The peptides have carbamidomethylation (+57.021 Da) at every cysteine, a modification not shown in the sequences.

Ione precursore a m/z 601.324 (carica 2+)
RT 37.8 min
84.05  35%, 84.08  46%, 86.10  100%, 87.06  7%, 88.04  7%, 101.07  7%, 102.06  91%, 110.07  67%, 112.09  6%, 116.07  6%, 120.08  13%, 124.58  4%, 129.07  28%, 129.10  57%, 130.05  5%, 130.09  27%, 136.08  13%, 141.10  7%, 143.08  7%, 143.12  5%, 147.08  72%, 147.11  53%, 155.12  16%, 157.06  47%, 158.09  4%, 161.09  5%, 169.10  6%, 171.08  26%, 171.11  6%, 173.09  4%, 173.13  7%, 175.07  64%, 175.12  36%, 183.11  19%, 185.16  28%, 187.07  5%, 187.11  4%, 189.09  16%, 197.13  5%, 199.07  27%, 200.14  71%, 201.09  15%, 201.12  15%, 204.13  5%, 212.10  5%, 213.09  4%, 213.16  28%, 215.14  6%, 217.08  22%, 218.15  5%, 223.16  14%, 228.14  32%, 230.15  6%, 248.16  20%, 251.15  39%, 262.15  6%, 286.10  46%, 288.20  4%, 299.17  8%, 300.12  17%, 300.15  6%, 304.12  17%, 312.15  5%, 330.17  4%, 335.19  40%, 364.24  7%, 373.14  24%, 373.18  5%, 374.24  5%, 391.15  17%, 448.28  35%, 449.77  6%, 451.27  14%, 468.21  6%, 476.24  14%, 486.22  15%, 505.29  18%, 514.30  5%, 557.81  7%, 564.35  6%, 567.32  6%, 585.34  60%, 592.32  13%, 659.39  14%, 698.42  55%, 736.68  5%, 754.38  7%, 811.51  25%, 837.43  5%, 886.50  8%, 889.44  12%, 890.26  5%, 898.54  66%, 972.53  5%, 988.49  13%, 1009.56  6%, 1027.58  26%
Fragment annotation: imm(E-H2O) 84.05, imm(K-NH3) 84.08, imm(L/I) 86.10, imm(E) 102.06, imm(H) 110.07, y1-H2O+ 129.10, y1-NH3+ 130.09, a2+ 147.08, y1+ 147.11, b2-H2O+ 157.06, internal ST-CO 161.09, internal ST-H2O 171.08, internal SL-CO 173.13, b2+ 175.07, internal SL-H2O 183.11, internal ST 189.09, internal SE-H2O 199.07, internal SL 201.12, internal SE 217.08, internal IH-CO 223.16, y2-H2O+ 230.15, y2+ 248.16, internal IH 251.15, b3-H2O+ 286.10, b3+ 304.12, y3+ 335.19, internal LIH 364.24, b4-H2O+ 373.14, b4+ 391.15, y4+ 448.28, y8++ 449.77, internal SLIH 451.27, b5-H2O+ 486.22, y9-H2O++ 505.29, y9++ 514.30, y10++ 557.81, y5-H2O+ 567.32, y5+ 585.34, parent-H2O++ 592.32, y6+ 698.42, b7+ 754.38, y7+ 811.51, y8+ 898.54, y9+ 1027.58
Suggested sequence: SSESLIHLSTK
Match confidence: 99%
Elemental formula: C51H88N14O19
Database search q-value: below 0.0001
From protein: Transcriptional regulator, AsnC family (Pden_2322, A1B4G9)
Order not fixed by the main ion series: none

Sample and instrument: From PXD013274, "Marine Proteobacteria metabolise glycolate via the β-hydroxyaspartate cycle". organism=Paracoccus denitrificans PD1222. Sample conditions: strain: PD1222; material: cells; time: mid-exponential phase; extract: SDS lysate, tryptic peptides (SP3). Enzyme: trypsin. Acquisition instrument: Q Exactive.